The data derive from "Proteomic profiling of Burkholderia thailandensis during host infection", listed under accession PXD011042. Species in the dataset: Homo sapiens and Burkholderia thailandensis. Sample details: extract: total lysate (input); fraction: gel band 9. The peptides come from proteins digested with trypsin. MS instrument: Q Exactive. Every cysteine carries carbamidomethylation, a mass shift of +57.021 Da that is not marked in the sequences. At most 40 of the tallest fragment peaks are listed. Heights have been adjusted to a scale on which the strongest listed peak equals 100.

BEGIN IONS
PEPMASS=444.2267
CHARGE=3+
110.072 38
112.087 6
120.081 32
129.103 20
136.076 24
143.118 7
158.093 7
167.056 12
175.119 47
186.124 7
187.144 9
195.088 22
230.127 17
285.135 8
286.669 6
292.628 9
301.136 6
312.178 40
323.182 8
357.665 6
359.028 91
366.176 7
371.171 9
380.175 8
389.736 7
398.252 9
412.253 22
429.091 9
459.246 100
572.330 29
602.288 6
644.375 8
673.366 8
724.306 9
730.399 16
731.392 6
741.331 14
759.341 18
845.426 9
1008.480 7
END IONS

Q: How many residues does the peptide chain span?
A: 11 residues long.

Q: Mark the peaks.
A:
m/z 110.072: immonium H
m/z 112.087: immonium R-NH3
m/z 120.081: immonium F
m/z 136.076: immonium Y
m/z 158.093: y1-NH3
m/z 175.119: y1
m/z 186.124: b2
m/z 195.088: internal GH
m/z 230.127: y3 2+
m/z 285.135: internal FH
m/z 286.669: y4 2+
m/z 292.628: b5-NH3 2+
m/z 312.178: y2
m/z 323.182: b3
m/z 371.171: b7-H2O 2+
m/z 380.175: b7 2+
m/z 459.246: y3
m/z 572.330: y4
m/z 730.399: y6
m/z 741.331: b7-H2O
m/z 759.341: b7
m/z 845.426: y7
m/z 1008.480: y8

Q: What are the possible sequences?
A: KGHYDGTIFHR
Conf.: 0.99

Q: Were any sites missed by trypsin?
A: The count is 1, after K1.